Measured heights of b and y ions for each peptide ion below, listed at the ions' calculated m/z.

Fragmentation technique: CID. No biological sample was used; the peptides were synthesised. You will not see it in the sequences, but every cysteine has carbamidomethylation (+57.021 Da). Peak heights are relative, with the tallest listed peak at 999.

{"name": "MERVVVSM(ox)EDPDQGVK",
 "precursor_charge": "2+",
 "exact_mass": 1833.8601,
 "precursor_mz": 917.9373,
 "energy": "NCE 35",
 "ms2": [[303.20, 50, "y3"], [417.19, 40, "b3"], [431.26, 120, "y4"], [516.26, 10, "b4"], [615.33, 30, "b5"], [643.34, 849, "y6"], [645.30, 20, "b11 2+"], [714.40, 60, "b6"], [758.37, 20, "y7"], [766.84, 30, "b13 2+"], [787.90, 40, "y14 2+"], [801.43, 30, "b7"], [844.88, 20, "b15 2+"], [887.41, 100, "y8"], [1077.51, 20, "b9"], [1121.48, 70, "y10"], [1192.53, 999, "b10"], [1220.55, 30, "y11"], [1319.61, 20, "y12"], [1404.61, 190, "b12"], [1532.67, 20, "b13"], [1589.69, 20, "b14"], [1688.76, 20, "b15"]]}

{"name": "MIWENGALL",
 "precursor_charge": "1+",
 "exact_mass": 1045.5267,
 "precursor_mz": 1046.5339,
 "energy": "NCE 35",
 "ms2": [[487.29, 33, "y5"], [560.25, 22, "b4"], [616.33, 54, "y6"], [674.30, 33, "b5"], [731.32, 43, "b6"], [802.41, 543, "y7"], [915.44, 999, "b8"]]}

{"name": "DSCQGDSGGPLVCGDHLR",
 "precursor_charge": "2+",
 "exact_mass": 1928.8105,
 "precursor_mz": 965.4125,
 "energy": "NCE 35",
 "ms2": [[288.20, 20, "y2"], [363.10, 20, "b3"], [425.26, 210, "y3"], [491.16, 30, "b4"], [540.29, 30, "y4"], [548.18, 60, "b5"], [590.80, 10, "y11 2+"], [597.31, 160, "y5"], [634.31, 60, "y12 2+"], [663.20, 130, "b6"], [720.34, 90, "y14 2+"], [750.24, 30, "b7"], [757.34, 999, "y6"], [784.37, 50, "y15 2+"], [807.26, 20, "b8"], [821.81, 20, "b16 2+"], [856.41, 330, "y7"], [864.28, 150, "b9"], [907.90, 689, "y17 2+"], [1066.55, 330, "y9"], [1074.42, 80, "b11"], [1123.57, 220, "y10"], [1173.48, 200, "b12"], [1180.59, 290, "y11"], [1267.62, 679, "y12"], [1333.51, 40, "b13"], [1382.65, 70, "y13"], [1390.54, 10, "b14"], [1439.67, 180, "y14"], [1505.56, 30, "b15"], [1567.73, 20, "y15"], [1642.62, 40, "b16"], [1755.71, 80, "b17"]]}

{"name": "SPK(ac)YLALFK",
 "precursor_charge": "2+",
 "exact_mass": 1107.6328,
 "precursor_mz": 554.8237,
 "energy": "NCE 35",
 "ms2": [[185.09, 40, "b2"], [294.18, 190, "y2"], [355.20, 250, "b3"], [407.27, 140, "y3"], [408.24, 20, "b7 2+"], [462.78, 500, "y7 2+"], [478.30, 290, "y4"], [511.31, 999, "y8 2+"], [518.26, 150, "b4"], [591.39, 290, "y5"], [631.34, 120, "b5"], [702.38, 100, "b6"], [754.45, 729, "y6"], [815.47, 160, "b7"], [924.56, 330, "y7"], [962.53, 160, "b8"], [1021.61, 10, "y8"]]}

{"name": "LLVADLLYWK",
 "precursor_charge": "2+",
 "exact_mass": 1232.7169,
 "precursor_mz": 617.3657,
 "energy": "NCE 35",
 "ms2": [[227.18, 240, "b2"], [326.24, 110, "b3"], [333.19, 90, "y2"], [397.28, 50, "b4"], [496.26, 340, "y3"], [504.28, 120, "y8 2+"], [512.31, 60, "b5"], [560.82, 20, "y9 2+"], [609.34, 120, "y4"], [625.39, 50, "b6"], [722.42, 80, "y5"], [738.48, 230, "b7"], [837.45, 240, "y6"], [901.54, 90, "b8"], [908.49, 519, "y7"], [1007.56, 999, "y8"], [1087.62, 70, "b9"], [1120.64, 30, "y9"]]}

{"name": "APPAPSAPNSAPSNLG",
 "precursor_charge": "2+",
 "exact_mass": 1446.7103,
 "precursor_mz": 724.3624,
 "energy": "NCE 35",
 "ms2": [[266.15, 30, "b3"], [337.19, 270, "b4"], [487.25, 889, "y5"], [521.27, 60, "b6"], [558.29, 60, "y6"], [592.31, 480, "b7"], [645.32, 110, "y7"], [689.36, 150, "b8"], [759.36, 20, "y8"], [803.40, 50, "b9"], [856.42, 290, "y9"], [890.44, 50, "b10"], [927.45, 80, "y10"], [961.47, 999, "b11"], [1014.49, 20, "y11"], [1111.54, 350, "y12"], [1145.56, 30, "b13"], [1259.60, 40, "b14"]]}

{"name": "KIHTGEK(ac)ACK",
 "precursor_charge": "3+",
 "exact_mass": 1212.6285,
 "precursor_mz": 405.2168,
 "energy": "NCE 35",
 "ms2": [[147.11, 160, "y1"], [189.59, 40, "y3 2+"], [190.13, 40, "b3 2+"], [240.65, 90, "b4 2+"], [242.19, 60, "b2"], [269.16, 150, "b5 2+"], [274.65, 300, "y4 2+"], [307.14, 400, "y2"], [333.68, 130, "b6 2+"], [339.17, 110, "y5 2+"], [367.68, 240, "y6 2+"], [378.18, 669, "y3"], [379.25, 669, "b3"], [418.20, 979, "y7 2+"], [454.25, 170, "b8 2+"], [480.29, 120, "b4"], [486.73, 220, "y8 2+"], [534.27, 639, "b9 2+"], [537.31, 50, "b5"], [543.27, 999, "y9 2+"], [548.29, 430, "y4"], [666.36, 150, "b6"], [677.33, 170, "y5"], [734.35, 130, "y6"], [835.40, 60, "y7"], [836.46, 40, "b7"], [907.50, 20, "b8"]]}

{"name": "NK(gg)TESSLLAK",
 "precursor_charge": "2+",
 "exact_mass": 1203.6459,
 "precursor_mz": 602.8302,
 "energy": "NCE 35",
 "ms2": [[218.15, 80, "y2"], [331.23, 120, "y3"], [357.19, 440, "b2"], [381.17, 10, "b6 2+"], [424.74, 20, "y8 2+"], [444.32, 80, "y4"], [458.24, 120, "b3"], [494.26, 80, "b8 2+"], [529.78, 30, "b9 2+"], [531.35, 110, "y5"], [545.81, 809, "y9 2+"], [587.28, 80, "b4"], [618.38, 250, "y6"], [674.31, 40, "b5"], [747.42, 370, "y7"], [761.34, 50, "b6"], [848.47, 999, "y8"], [874.43, 60, "b7"], [987.51, 150, "b8"], [1058.55, 130, "b9"], [1090.61, 10, "y9"]]}

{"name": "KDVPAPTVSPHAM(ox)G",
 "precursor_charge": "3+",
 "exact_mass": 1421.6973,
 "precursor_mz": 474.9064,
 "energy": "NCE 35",
 "ms2": [[294.11, 64, "y3"], [308.13, 32, "y6 2+"], [343.20, 97, "b3"], [355.20, 64, "b7 2+"], [357.67, 32, "y7 2+"], [404.73, 64, "b8 2+"], [431.17, 97, "y4"], [440.25, 97, "b4"], [448.25, 999, "b9 2+"], [456.72, 258, "y9 2+"], [511.29, 387, "b5"], [528.22, 129, "y5"], [615.26, 387, "y6"], [647.81, 32, "y13 2+"], [674.34, 97, "b13 2+"], [714.32, 64, "y7"], [895.49, 32, "b9"]]}